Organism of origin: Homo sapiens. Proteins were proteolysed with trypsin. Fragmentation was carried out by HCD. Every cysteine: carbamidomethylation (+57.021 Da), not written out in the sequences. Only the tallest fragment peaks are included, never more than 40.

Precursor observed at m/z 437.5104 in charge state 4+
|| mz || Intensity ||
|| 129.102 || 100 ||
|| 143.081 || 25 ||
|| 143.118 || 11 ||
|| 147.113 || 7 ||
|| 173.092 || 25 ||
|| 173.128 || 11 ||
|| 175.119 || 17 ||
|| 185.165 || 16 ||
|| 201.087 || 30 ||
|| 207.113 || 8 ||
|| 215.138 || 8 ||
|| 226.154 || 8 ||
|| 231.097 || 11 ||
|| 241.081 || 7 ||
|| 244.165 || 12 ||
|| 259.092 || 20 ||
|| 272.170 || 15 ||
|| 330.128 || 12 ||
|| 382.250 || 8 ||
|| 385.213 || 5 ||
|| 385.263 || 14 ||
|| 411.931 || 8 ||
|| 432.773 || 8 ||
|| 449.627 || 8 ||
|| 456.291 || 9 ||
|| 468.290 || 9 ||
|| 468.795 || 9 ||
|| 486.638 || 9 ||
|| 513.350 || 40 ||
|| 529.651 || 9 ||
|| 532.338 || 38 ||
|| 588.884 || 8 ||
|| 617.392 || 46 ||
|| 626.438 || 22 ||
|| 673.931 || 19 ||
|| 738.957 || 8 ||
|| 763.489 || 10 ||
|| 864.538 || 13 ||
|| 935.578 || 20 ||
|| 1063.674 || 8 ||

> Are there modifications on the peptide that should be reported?
No, none to report.

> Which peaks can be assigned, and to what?
- b2, 143.081
- int AT, 173.092
- y1, 175.119
- int AE, 201.087
- int EE-CO, 231.097
- int EE-H2O, 241.081
- int EE, 259.092
- y2, 272.170
- int AEE, 330.128
- y6 2+, 382.250
- y11 3+, 411.931
- y7 2+, 432.773
- y12 3+, 449.627
- y8 2+, 468.290
- y8 2+ M+1, 468.795
- y4, 513.350
- y9 2+, 532.338
- y10 2+, 588.884
- y11 2+, 617.392
- y5, 626.438
- y12 2+, 673.931
- y6, 763.489
- y7, 864.538
- y8, 935.578
- y9, 1063.674

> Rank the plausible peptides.
AAEEIGIKATHIKLPR
Chance of being right: 99%
Runners-up: nothing close

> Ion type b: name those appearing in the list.
b2.